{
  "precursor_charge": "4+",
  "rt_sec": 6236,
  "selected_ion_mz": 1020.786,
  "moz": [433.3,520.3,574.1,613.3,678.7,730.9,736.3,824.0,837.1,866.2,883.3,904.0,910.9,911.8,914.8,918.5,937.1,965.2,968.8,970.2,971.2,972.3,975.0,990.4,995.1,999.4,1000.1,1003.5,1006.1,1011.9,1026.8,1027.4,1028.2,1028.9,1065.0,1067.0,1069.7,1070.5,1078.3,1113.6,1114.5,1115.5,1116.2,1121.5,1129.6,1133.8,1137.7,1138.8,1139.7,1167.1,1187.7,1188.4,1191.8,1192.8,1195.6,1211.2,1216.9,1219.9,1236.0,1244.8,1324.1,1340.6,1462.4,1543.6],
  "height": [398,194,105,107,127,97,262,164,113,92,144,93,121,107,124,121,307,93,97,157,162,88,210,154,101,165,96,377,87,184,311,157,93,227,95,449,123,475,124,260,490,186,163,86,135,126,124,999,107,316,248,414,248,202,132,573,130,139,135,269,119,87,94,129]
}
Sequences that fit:
#1 [TMT6plex]-NK[TMT6plex]PFLNTQNMYELSSPIDQELYLFDTSGK[TMT6plex]	strong, 90%
PTMs: a TMT 6/10/11-plex tag on the N-terminus, a TMT 6/10/11-plex tag on K2 and a TMT 6/10/11-plex tag on K29 | Monoisotopic mass: 4079.1170 Da | Share of listed intensity explained: 19% | Bond coverage: 9 of 28 | Protein match: Teneurin-4 (Tenm4, Q3UHK6) | Position in protein: 1568-1596 | Order not fixed by the main ion series: N1-M10, Y11-E12, P16-L23, D25-T26, G28-K29
Fragment ions: y2 (433.3), y3 (520.3), y5 (736.3), b10^2+ (824.0), y6 (883.3), b12^2+ (970.2), b13^2+ (1026.8), b14^2+ (1070.5), b15^2+ (1113.6), y21^2+ or b19^2+ (1340.6)

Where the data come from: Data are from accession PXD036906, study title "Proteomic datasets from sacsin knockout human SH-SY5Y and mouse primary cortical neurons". The biological material was derived from Mus musculus. The digesting enzyme was trypsin. Peptides were fragmented with CID. The fragment scans are low resolution (about ±0.5 m/z).